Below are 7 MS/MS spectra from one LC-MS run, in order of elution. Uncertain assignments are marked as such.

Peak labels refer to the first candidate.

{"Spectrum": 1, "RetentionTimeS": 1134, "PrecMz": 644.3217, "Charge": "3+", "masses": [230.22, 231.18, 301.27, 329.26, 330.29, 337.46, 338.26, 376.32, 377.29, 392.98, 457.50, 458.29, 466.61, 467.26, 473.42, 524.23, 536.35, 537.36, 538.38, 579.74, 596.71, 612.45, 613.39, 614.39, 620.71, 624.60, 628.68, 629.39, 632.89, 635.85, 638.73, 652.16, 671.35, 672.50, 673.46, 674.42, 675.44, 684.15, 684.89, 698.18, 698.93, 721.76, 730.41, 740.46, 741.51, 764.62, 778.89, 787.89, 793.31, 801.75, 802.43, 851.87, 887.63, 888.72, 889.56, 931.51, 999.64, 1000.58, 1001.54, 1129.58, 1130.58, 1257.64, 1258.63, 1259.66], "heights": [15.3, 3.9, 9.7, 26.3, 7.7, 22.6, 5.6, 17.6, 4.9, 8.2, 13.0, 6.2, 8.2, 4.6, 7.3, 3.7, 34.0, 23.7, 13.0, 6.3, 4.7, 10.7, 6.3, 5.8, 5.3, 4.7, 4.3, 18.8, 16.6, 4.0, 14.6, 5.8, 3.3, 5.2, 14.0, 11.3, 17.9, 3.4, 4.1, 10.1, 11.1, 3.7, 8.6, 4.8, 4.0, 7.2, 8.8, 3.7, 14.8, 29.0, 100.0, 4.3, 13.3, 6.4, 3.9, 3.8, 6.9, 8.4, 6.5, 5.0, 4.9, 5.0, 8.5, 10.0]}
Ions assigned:
* 376.32 = y1 +K(+229.16)
* 536.35 = y2 +C(+57.02)
* 673.46 = y3 +H
* 337.46 = y3++
* 802.43 = y4 +E
* 931.51 = y5 +E
* 801.75 = y12++
* 329.26 = b1 +(+229.16)-V
* 612.45 = b4 +PGE
* 740.46 = b5 +Q
* 999.64 = b8 +GSD
* 1257.64 = b10 +EE
* 629.39 = b10++
* 698.18 = b11++ +H
* 301.27 = a1
* 377.29 = y1 isotope
Candidates, best first:
* (+229.16)-VPGEQGSDEEHC(+57.02)K(+229.16) selected as M+1 (prob. 0.98)
Modifications: a TMT 6/10/11-plex tag on the N-terminus, carbamidomethylation on C12 and a TMT 6/10/11-plex tag on K13
Explained intensity: 46%
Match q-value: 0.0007
Protein match: Protein timeless homolog (TIMELESS, Q9UNS1)
Stretches of unproven order: P2-E4, G6-D8

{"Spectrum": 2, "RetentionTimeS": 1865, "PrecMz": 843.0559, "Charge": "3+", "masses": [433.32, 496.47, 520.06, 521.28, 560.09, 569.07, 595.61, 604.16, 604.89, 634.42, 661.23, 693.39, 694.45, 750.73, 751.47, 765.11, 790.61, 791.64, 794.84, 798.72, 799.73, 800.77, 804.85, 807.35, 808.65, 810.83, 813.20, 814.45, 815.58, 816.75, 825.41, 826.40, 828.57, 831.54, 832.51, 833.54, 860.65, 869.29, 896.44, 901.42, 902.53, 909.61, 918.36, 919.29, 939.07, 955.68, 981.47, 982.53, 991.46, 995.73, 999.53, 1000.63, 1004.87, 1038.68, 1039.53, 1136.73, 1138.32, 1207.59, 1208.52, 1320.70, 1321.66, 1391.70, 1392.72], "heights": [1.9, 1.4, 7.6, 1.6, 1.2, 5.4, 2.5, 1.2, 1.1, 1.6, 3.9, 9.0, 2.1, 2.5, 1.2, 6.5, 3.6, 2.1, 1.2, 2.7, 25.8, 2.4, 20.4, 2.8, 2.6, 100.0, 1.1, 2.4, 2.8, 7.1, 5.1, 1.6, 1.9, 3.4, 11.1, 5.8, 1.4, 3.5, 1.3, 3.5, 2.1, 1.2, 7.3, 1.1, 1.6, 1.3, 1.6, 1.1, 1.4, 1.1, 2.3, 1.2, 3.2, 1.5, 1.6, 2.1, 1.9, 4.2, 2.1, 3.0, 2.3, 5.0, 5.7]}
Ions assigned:
* 832.51 = y6
* 999.53 = y7 +S(+79.97)
* 693.39 = b4
* 807.35 = b6 +GG
* 1391.70 = b12
* 765.11 = b13++ +H
* 814.45 = y6-H2O
* 815.58 = y6-NH3
* 520.06 = y8-H3PO4++
* 799.73 = b14-H3PO4++
* 810.83 = precursor-H3PO4+++
* 694.45 = b4 isotope
* 833.54 = y6 isotope
* 1000.63 = y7 isotope
Candidates, best first:
* (+229.16)-TC(+57.02)SDGGPSSELAHS(+79.97)PTNSGK(+229.16) (prob. 0.95)
Modifications: a TMT 6/10/11-plex tag on the N-terminus, carbamidomethylation on C2, phosphorylation on S14 and a TMT 6/10/11-plex tag on K20
Explained intensity: 57%
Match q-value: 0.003
Protein match: Inactive tyrosine-protein kinase PRAG1 (PRAG1, Q86YV5)
Stretches of unproven order: T1-D4, P7-A12, P15-K20

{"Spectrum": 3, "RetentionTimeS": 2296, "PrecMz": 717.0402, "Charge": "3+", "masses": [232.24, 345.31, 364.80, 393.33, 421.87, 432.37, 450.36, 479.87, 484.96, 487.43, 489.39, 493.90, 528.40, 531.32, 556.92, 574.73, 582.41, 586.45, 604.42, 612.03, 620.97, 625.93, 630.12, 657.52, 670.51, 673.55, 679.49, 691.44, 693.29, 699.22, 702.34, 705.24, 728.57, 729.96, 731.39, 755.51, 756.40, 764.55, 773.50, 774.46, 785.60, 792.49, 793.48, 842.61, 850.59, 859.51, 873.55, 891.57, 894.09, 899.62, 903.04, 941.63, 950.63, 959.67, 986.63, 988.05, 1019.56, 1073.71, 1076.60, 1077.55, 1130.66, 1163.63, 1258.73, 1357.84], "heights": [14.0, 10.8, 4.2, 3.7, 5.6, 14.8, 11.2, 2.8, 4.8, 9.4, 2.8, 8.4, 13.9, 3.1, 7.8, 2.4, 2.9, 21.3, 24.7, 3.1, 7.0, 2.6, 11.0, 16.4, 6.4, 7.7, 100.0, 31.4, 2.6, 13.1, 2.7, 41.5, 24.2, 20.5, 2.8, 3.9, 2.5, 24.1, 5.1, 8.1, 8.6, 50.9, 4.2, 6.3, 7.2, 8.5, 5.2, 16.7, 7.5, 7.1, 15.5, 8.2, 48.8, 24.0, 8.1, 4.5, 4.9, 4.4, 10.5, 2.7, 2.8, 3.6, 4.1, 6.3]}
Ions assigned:
* 232.24 = y2 +GR
* 345.31 = y3 +I
* 432.37 = y4 +S
* 489.39 = y5 +G
* 604.42 = y6 +N(+0.98)
* 691.44 = y7 +S
* 792.49 = y8 +T
* 891.57 = y9 +V
* 1019.56 = y10 +Q
* 1076.60 = y11 +G
* 1163.63 = y12 +S
* 582.41 = y12++
* 625.93 = y13++ +S
* 487.43 = b3 +(+229.16)-SAV
* 586.45 = b4 +V
* 657.52 = b5 +A
* 728.57 = b6 +A
* 785.60 = b7 +G
* 842.61 = b8 +G
* 899.62 = b9 +G
* 450.36 = b9++
* 986.63 = b10 +S
* 493.90 = b10++
* 1073.71 = b11 +S
* 1130.66 = b12 +G
* 1258.73 = b13 +Q
* 630.12 = b13++
* 1357.84 = b14 +V
* 679.49 = b14++
* 729.96 = b15++ +T
* 859.51 = b18++ +SN(+0.98)G
* 903.04 = b19++ +S
* 959.67 = b20++ +I
* 988.05 = b21++ +G
* 774.46 = y8-H2O
* 873.55 = y9-H2O
* 528.40 = b11-H2O++
* 556.92 = b12-H2O++
* 620.97 = b13-H2O++
* 670.51 = b14-H2O++
* 764.55 = b16-H2O++
* 850.59 = b18-H2O++
* 894.09 = b19-H2O++
* 950.63 = b20-H2O++
* 793.48 = y8 isotope
* 1077.55 = y11 isotope
Candidates, best first:
* (+229.16)-SAVVAAGGGSSGQVTSN(+0.98)GSIGR (prob. 0.98)
Modifications: a TMT 6/10/11-plex tag on the N-terminus and deamidation on N17
Explained intensity: 85%
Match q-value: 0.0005
Protein match: Putative lipid scramblase CLPTM1 (CLPTM1, O96005)
Stretches of unproven order: S1-V3

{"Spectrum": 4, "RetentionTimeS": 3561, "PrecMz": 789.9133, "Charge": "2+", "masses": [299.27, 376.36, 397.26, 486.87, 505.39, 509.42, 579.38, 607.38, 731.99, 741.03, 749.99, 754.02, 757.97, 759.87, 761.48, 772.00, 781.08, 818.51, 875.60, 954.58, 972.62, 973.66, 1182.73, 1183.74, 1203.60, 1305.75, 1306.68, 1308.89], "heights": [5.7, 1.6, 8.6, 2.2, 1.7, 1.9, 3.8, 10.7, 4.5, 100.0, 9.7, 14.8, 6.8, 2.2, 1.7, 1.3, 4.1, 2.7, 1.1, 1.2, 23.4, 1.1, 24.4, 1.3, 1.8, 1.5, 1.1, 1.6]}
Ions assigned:
* 376.36 = y1 +K(+229.16)
* 505.39 = y2 +E
* 818.51 = y5 +PSE
* 972.62 = y7 +PG
* 486.87 = y7++
* 1182.73 = y9 +PL
* 397.26 = b1 +(+229.16)-S(+79.97)
* 607.38 = b3 +PL
* 761.48 = b5 +PG
* 1203.60 = b9
* 954.58 = y7-H2O
* 509.42 = b3-H3PO4
* 579.38 = a3
* 741.03 = precursor-H3PO4++
* 781.08 = precursor-H2O++
* 973.66 = y7 isotope
* 1183.74 = y9 isotope
Candidates, best first:
* (+229.16)-S(+79.97)PLPGPSEEK(+229.16) (prob. 0.99)
Modifications: a TMT 6/10/11-plex tag on the N-terminus, phosphorylation on S1 and a TMT 6/10/11-plex tag on K10
Explained intensity: 79%
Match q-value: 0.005
Protein match: Chromatin assembly factor 1 subunit B (CHAF1B, Q13112)
Stretches of unproven order: P2-L3, P4-G5, P6-E8

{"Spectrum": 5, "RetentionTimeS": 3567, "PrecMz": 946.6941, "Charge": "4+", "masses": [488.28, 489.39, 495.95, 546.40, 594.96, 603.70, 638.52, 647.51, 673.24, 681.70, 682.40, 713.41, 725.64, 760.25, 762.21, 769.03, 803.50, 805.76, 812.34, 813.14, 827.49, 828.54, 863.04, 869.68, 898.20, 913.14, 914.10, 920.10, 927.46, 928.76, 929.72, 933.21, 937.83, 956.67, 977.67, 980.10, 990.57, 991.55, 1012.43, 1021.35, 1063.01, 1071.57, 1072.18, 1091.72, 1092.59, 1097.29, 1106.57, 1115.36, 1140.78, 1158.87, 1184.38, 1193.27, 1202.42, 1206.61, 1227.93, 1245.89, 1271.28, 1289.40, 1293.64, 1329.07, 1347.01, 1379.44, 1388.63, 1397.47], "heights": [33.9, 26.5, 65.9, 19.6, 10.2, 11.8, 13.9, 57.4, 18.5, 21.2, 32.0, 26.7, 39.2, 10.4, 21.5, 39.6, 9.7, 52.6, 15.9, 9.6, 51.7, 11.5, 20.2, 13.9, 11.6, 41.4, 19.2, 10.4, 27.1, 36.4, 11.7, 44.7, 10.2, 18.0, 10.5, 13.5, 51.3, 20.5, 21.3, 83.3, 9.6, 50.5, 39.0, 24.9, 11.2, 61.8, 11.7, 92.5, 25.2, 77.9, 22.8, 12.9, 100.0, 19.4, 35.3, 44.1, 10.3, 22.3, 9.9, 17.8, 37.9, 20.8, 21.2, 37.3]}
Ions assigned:
* 682.40 = y6
* 977.67 = y9 +PVV
* 869.68 = y16++
* 913.14 = y17++ +S
* 956.67 = y18++ +S
* 1021.35 = y19++ +E
* 1071.57 = y20++ +T
* 1115.36 = y21++ +S
* 1158.87 = y22++ +S
* 1202.42 = y23++ +S
* 1245.89 = y24++ +S
* 1289.40 = y25++ +S
* 1347.01 = y26++ +D
* 1397.47 = y27++ +T
* 488.28 = b2 +(+229.16)-EE
* 713.41 = b4 +PQ
* 827.49 = b5 +N
* 990.57 = b6 +Y
* 1206.61 = b8 +TD
* 1293.64 = b9 +S
* 980.10 = b16++
* 1193.27 = y23-H2O++
* 828.54 = b5 isotope
* 991.55 = b6 isotope
Candidates, best first:
* (+229.16)-EEPQNYTDSSSSSTESSQSSQDSQPVVHVIASR selected as M+1 (prob. 0.95)
Modifications: a TMT 6/10/11-plex tag on the N-terminus
Explained intensity: 49%
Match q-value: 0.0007
Protein match: BRCA2-interacting transcriptional repressor EMSY (EMSY, Q7Z589)
Stretches of unproven order: E1-E2, P3-Q4, Q18-Q24, P25-V27, H28-R33

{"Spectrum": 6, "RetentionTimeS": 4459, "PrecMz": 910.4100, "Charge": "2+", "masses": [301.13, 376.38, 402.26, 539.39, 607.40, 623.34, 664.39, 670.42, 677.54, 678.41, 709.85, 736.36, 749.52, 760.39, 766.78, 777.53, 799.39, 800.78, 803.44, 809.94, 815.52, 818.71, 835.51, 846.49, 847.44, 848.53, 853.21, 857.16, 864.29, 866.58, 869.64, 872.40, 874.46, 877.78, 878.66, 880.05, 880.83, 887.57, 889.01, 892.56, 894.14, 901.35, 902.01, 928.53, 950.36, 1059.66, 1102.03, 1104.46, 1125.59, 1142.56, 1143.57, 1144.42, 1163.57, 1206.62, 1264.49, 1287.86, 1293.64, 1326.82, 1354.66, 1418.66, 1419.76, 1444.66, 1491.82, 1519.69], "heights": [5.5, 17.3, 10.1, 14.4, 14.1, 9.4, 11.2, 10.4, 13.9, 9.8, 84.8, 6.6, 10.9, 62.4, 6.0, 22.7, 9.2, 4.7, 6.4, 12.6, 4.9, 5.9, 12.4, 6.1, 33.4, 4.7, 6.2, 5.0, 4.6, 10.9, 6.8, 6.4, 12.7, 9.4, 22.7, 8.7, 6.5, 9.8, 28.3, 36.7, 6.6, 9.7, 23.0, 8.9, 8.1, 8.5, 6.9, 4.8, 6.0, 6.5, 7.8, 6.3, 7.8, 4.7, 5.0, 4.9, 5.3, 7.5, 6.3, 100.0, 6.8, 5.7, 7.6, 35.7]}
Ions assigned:
* 376.38 = y1 +K(+229.16)
* 539.39 = y2 +Y
* 670.42 = y3 +M
* 799.39 = y4 +E
* 928.53 = y5 +E
* 1059.66 = y6 +M
* 1206.62 = y7 +M(+15.99)
* 1418.66 = y9 +PD
* 709.85 = y9++
* 1519.69 = y10 +T
* 760.39 = y10++
* 809.94 = y11++ +V
* 301.13 = b3 +NSV
* 402.26 = b4 +T
* 892.56 = b8
* 1444.66 = b12
* 874.46 = b8-H2O
* 1264.49 = b11-NH3
* 901.35 = precursor-H2O++
* 1419.76 = y9 isotope
Candidates, best first:
* NSVTPDM(+15.99)MEEMYK(+229.16) (prob. 0.80)
* NSVTPDMM(+15.99)EEMYK(+229.16) (prob. 0.20)
Localization is not certain.
Protein match: Large ribosomal subunit protein uL18 (RPL5, P46777)

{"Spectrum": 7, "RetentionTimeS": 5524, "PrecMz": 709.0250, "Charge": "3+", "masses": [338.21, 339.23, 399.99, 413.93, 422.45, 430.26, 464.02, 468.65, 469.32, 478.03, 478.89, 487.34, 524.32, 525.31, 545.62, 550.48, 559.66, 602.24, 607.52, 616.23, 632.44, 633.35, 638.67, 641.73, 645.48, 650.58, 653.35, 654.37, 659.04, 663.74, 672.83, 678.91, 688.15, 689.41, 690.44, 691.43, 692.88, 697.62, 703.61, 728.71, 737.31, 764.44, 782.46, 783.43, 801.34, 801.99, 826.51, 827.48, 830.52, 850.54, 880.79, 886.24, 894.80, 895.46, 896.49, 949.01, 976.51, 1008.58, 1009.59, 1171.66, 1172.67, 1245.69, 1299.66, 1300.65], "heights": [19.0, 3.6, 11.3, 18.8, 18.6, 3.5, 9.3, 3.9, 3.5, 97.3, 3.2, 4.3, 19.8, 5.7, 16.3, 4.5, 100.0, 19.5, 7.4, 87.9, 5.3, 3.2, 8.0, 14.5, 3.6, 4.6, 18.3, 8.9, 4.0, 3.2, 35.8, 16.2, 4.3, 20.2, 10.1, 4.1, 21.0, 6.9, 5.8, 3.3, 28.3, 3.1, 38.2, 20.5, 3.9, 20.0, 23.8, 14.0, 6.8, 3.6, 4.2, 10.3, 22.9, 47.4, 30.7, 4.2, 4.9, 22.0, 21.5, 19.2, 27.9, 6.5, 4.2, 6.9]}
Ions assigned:
* 338.21 = y2 +YR
* 524.32 = y4 +GE
* 653.35 = y5 +E
* 782.46 = y6 +E
* 895.46 = y7 +L
* 1008.58 = y8 +L
* 1171.66 = y9 +Y
* 1299.66 = y10 +Q
* 650.58 = y10++
* 632.44 = b4
* 689.41 = b5 +G
* 826.51 = b6 +H
* 413.93 = b6++
* 478.03 = b7++ +Q
* 559.66 = b8++ +Y
* 616.23 = b9++ +L
* 672.83 = b10++ +L
* 737.31 = b11++ +E
* 894.80 = b14++ +EGE
* 764.44 = y6-H2O
* 550.48 = b8-H2O++
* 525.31 = y4 isotope
* 654.37 = y5 isotope
* 690.44 = b5 isotope
* 783.43 = y6 isotope
* 827.48 = b6 isotope
* 896.49 = y7 isotope
Candidates, best first:
* (+229.16)-PGFTGHQYLLEEGEYR (prob. 0.99)
Modifications: a TMT 6/10/11-plex tag on the N-terminus
Explained intensity: 69%
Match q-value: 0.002
Protein match: Beta/gamma crystallin domain-containing protein 1 (CRYBG1, Q9Y4K1)
Stretches of unproven order: P1-T4, G13-E14, Y15-R16

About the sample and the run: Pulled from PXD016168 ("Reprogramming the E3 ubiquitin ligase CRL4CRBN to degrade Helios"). The sample under study is from Homo sapiens. Sample conditions: run type: fraction series; strain: Jurkat; material: cells; health: T-cell acute lymphoblastic leukemia cell line; time: 4 hours; tmt channels: vehicle (DMSO) x3, ALV1 1 µM, ALV2 1 µM; fraction: 14. Proteins were digested with trypsin. Acquisition details: instrument Orbitrap Fusion Lumos, fragmentation CID. Fragment masses are of low resolution, good to about 0.5 m/z.